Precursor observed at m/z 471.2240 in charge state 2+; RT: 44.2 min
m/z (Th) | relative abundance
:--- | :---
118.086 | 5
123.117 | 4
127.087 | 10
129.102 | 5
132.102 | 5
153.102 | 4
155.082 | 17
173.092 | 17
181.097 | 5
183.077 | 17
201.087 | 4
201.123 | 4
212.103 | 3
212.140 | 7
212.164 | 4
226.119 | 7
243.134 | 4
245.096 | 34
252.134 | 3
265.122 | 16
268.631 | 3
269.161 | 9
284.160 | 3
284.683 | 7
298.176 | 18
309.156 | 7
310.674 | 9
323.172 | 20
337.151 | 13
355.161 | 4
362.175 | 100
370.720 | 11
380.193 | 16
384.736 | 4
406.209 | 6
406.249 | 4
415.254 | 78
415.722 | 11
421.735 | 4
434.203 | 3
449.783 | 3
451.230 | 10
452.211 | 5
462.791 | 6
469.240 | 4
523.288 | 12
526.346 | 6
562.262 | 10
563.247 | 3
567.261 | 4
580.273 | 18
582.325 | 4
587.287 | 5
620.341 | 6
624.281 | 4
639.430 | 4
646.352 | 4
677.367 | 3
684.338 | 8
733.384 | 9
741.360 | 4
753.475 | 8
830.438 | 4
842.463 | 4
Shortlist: {"EAGPPQPM(ox)V": "99%"}
Modifications: oxidation on M8 | Chemical formula: C40H64N10O14S | Theoretical neutral mass: 940.4324 Da | Share of listed intensity explained: 49% | Bond coverage: 7 of 8 | Source protein: Pre-B-cell leukemia transcription factor-interacting protein 1 (PBXIP1, Q96AQ6) | Protein's organism: Homo sapiens | Residues whose order the peaks leave open: E1-A2
Marked peaks:
- 118.086: y1
- 173.092: a2
- 183.077: b2-H2O
- 201.087: b2
- 201.123: y2-CH4SO
- 226.119: internal AGP
- 252.134: internal GPP
- 265.122: y2
- 298.176: y3-CH4SO
- 323.172: internal PPQ
- 337.151: b4-H2O
- 355.161: b4
- 362.175: y3
- 380.193: internal GPPQ
- 434.203: b5-H2O
- 452.211: b5
- 523.288: y5-CH4SO
- 562.262: b6-H2O
- 563.247: b6-NH3
- 567.261: internal PPQPM(ox)
- 580.273: b6
- 587.287: y5
- 620.341: y6-CH4SO
- 684.338: y6
- 741.360: y7

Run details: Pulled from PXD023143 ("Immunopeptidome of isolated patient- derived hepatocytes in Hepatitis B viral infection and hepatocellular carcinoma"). The sample analysed here came from Homo sapiens. Prep note: protease digestion skipped. Tandem mass spectra were obtained on Orbitrap Fusion Lumos by means of HCD fragmentation.